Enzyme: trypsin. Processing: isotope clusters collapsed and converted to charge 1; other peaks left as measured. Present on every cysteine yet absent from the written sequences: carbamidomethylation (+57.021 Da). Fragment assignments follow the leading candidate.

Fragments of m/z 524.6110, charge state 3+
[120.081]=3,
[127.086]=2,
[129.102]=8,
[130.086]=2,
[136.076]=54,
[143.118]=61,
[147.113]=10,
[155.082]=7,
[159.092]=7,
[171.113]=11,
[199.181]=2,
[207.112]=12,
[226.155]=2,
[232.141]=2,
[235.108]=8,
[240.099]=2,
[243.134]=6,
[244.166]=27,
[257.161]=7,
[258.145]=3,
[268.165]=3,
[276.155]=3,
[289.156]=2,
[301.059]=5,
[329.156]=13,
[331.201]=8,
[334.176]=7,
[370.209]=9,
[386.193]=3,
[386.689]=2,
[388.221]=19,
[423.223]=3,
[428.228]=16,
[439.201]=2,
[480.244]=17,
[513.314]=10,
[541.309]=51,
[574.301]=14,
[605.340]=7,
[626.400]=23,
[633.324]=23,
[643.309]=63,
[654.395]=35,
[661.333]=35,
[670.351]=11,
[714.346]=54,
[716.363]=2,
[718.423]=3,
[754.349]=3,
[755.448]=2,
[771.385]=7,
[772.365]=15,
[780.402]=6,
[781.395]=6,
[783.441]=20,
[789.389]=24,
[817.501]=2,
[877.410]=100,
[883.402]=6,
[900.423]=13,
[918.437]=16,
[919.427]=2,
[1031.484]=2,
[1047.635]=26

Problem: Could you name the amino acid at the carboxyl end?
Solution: Lysine, symbol K.

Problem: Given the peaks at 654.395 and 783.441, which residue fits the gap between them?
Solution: Difference 129.046, in line with glutamate (E) (residue mass 129.043).

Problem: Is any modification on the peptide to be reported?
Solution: Yes, record deamidation on N3.

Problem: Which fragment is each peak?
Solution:
y6-H2O 643.309
b5 541.309
b6 654.395
y6 661.333
y2 244.166
y7 789.389
a6 626.400
b7 783.441
y4 388.221
y8 918.437
b4 428.228
y7-NH3 772.365
y5 574.301
b3 329.156
y8-H2O 900.423
y1 147.113
a5 513.314
y4-H2O 370.209
y1-H2O 129.102
y3 331.201
Imm-W 159.092
y7-H2O 771.385
int LE 243.134
y7-H2O++ 386.193
y1-NH3 130.086
y2-H2O 226.155
a7 755.448
y7-NH3++ 386.689

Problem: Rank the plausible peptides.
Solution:
1. GRN[Deamidated]VILEQSWGSPK (98%)

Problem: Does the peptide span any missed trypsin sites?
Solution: Yes, 1: after R2.

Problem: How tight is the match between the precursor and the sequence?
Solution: Taking 524.6107 as the calculated m/z, the error equals +0.5 ppm.

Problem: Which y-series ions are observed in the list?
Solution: y1, y2, y3, y4, y5, y6, y7 and y8.

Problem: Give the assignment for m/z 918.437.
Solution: Assignment for m/z 918.437: y8, i.e. the last 8 residues (EQSWGSPK), charge 1+.